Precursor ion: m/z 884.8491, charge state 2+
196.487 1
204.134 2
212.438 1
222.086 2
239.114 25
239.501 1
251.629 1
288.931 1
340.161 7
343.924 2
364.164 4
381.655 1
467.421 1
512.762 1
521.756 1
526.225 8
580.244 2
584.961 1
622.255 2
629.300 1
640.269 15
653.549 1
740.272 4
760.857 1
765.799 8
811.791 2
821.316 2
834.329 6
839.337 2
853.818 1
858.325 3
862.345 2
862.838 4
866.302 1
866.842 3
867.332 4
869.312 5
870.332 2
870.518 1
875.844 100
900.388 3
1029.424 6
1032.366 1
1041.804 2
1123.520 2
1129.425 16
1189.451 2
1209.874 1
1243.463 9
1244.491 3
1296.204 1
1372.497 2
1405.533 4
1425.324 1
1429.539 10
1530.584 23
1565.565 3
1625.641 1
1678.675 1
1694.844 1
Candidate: THTGENPYEC[Carbamidomethyl]SEC[Carbamidomethyl]GK
Confidence in the match: 99%
Explained intensity: 81% | Order not shown by the fragments: S11-E12
Assigned peaks:
* 204.13 = y2
* 239.11 = b2
* 340.16 = b3
* 364.16 = y3
* 526.23 = b5
* 580.24 = y5
* 622.26 = b6-18
* 640.27 = b6
* 740.27 = y6
* 765.80 = y13(2+)
* 811.79 = b14(2+)
* 834.33 = y14(2+)
* 869.31 = y7
* 875.84 = precursor-18(2+)
* 900.39 = b8
* 1029.42 = b9
* 1032.37 = y8
* 1129.43 = y9
* 1189.45 = b10
* 1243.46 = y10
* 1372.50 = y11
* 1405.53 = b12
* 1429.54 = y12
* 1530.58 = y13
* 1565.57 = b13

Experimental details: Recorded for this sample: run type: standard. Fragmentation = HCD. These are synthetic peptides, not a digest.